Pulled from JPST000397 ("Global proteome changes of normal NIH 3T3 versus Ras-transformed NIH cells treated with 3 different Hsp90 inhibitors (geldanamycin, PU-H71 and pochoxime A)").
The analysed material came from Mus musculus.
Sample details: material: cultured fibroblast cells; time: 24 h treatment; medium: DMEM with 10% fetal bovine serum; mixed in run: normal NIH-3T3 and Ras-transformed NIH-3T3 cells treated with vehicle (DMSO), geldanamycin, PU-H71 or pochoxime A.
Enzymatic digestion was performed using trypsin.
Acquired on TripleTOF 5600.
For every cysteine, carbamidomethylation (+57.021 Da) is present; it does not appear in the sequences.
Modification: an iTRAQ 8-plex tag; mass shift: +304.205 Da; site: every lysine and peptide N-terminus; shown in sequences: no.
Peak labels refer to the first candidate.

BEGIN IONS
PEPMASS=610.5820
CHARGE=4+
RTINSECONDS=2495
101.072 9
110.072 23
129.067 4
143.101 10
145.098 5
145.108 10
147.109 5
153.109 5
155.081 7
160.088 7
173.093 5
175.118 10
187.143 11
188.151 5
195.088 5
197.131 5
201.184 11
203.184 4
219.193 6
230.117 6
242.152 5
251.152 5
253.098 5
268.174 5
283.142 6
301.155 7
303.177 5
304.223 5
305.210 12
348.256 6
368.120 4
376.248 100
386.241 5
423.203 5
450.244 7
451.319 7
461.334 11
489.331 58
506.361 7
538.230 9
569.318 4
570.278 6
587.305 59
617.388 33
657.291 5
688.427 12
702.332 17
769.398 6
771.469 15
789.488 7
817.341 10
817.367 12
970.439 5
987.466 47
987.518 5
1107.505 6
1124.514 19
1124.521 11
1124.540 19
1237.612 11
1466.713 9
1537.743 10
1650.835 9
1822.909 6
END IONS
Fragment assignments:
  376.25 b1
  587.31 y4
  489.33 b2
  987.47 y8
  617.39 b3
  110.07 immonium H
  702.33 y5
  771.47 b5-H2O
  817.37 y6
  688.43 b4
  305.21 intact tag
  1237.61 y10
  1124.52 y9
  461.33 a2
  1537.74 y13
  175.12 y1
  101.07 immonium Q
  1466.71 y12
  1650.84 y14
  450.24 y3
  155.08 int AT-H2O
  789.49 b5
  1107.51 y9-NH3
  1822.91 y16
  570.28 y4-NH3
  348.26 a1
  195.09 int HG
  251.15 int LH
  242.15 int LQ
  970.44 y8-NH3
  145.10 int AT-CO
  173.09 int AT
  303.18 y2
  368.12 int DDH
Hits: {"ALQATLATQLHGIDDHFQR": "99%"}
Elemental formula: C100[13C]7H171N32[15N]O32 | Monoisotopic mass: 2438.2973 Da | Error: +0.6 ppm | Bond coverage: 16 of 18 | Source protein: Glypican-1 (Gpc1, Q9QZF2) | Taxon: Mus musculus | Measured neutral mass: 2438.299 Da